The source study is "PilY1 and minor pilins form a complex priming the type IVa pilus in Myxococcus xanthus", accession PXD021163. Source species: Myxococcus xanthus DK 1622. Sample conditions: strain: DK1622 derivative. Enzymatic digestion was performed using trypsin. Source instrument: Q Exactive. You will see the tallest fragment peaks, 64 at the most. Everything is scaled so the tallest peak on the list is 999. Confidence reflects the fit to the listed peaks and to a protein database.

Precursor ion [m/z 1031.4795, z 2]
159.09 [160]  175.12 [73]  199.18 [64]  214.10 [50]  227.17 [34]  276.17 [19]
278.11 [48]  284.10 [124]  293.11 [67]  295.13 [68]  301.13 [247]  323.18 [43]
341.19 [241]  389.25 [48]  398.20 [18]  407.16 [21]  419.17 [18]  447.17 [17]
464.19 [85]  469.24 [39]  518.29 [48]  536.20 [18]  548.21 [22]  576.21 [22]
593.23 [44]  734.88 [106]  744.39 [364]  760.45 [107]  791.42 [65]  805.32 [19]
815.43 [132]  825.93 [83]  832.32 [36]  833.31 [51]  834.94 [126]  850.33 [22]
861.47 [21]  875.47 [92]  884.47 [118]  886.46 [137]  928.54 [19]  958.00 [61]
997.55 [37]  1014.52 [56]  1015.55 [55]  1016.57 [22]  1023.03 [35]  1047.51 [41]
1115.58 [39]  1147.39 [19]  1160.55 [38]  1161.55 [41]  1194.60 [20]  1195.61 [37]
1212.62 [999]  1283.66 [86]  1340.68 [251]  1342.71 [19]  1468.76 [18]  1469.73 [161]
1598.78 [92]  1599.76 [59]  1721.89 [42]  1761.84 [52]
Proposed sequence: WNYEEGAPTQAAPEELTR
Confidence: 0.99
Modifications: none
Calculated mass: 2060.9439 Da
Explained intensity: 65%
Cleavages seen: 15 of 17
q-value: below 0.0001
From protein: Lipoprotein (MXAN_3906, Q1D5I7)
Location: 470-487
Protein's organism: Myxococcus xanthus
Measured neutral mass: 2060.944 Da
Assigned peaks:
159.09 [160] [W immonium]  175.12 [73] [y1]  199.18 [64] [?]  214.10 [50] [?]  227.17 [34] [?]  276.17 [19] [y2]
278.11 [48] [internal-NY]  284.10 [124] [b2-NH3]  293.11 [67] [internal-YE]  295.13 [68] [?]  301.13 [247] [b2]  323.18 [43] [?]
341.19 [241] [?]  389.25 [48] [y3]  398.20 [18] [internal-APTQ]  407.16 [21] [internal-NYE]  419.17 [18] [?]  447.17 [17] [b3-NH3]
464.19 [85] [b3]  469.24 [39] [internal-PTQAA]  518.29 [48] [y4]  536.20 [18] [internal-NYEE]  548.21 [22] [?]  576.21 [22] [b4-NH3]
593.23 [44] [b4]  734.88 [106] [?]  744.39 [364] [y6]  760.45 [107] [?]  791.42 [65] [?]  805.32 [19] [?]
815.43 [132] [y7]  825.93 [83] [?]  832.32 [36] [b7-H2O]  833.31 [51] [b7-NH3]  834.94 [126] [?]  850.33 [22] [b7]
861.47 [21] [?]  875.47 [92] [?]  884.47 [118] [?]  886.46 [137] [y8]  928.54 [19] [?]  958.00 [61] [?]
997.55 [37] [?]  1014.52 [56] [y9]  1015.55 [55] [?]  1016.57 [22] [?]  1023.03 [35] [?]  1047.51 [41] [?]
1115.58 [39] [y10]  1147.39 [19] [?]  1160.55 [38] [?]  1161.55 [41] [?]  1194.60 [20] [y11-H2O]  1195.61 [37] [y11-NH3]
1212.62 [999] [y11]  1283.66 [86] [y12]  1340.68 [251] [y13]  1342.71 [19] [?]  1468.76 [18] [?]  1469.73 [161] [y14]
1598.78 [92] [?]  1599.76 [59] [?]  1721.89 [42] [?]  1761.84 [52] [y16]